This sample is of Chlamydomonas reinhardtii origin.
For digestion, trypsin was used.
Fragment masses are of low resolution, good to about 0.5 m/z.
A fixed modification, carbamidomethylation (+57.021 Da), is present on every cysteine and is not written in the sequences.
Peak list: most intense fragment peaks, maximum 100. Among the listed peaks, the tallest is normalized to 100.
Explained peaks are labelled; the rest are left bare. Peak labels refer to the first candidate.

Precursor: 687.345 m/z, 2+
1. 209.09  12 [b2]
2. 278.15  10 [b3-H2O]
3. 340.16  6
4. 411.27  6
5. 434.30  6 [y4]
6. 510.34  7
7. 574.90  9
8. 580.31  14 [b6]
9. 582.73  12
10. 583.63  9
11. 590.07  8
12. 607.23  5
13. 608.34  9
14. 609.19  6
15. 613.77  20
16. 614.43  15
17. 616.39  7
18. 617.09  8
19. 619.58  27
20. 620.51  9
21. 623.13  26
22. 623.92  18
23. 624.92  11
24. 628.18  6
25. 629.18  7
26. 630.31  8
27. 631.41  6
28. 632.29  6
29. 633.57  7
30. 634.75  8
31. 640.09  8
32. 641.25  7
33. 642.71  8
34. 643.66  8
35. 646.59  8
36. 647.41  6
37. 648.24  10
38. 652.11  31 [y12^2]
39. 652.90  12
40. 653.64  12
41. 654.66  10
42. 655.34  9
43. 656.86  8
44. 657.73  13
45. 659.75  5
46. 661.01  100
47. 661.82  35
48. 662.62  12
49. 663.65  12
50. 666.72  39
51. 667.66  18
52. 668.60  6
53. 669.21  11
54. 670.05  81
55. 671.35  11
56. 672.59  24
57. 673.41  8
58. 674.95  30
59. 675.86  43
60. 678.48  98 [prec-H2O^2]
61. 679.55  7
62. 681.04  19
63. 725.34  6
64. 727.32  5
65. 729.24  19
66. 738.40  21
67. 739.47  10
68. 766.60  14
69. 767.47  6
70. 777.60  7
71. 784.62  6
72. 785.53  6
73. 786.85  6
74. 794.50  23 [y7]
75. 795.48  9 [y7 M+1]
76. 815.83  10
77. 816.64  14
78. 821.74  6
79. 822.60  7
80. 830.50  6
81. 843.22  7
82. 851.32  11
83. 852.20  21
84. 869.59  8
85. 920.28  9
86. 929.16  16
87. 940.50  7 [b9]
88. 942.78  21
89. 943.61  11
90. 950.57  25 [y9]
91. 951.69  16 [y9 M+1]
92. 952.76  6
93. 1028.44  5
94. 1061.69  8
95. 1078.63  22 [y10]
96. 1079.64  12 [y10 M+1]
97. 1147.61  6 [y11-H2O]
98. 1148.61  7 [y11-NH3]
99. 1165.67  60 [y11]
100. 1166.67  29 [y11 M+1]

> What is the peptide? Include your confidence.
AHSQGVTCVSLSK, probability 0.99

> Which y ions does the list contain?
y4, y7, y9, y10, y11 and y12.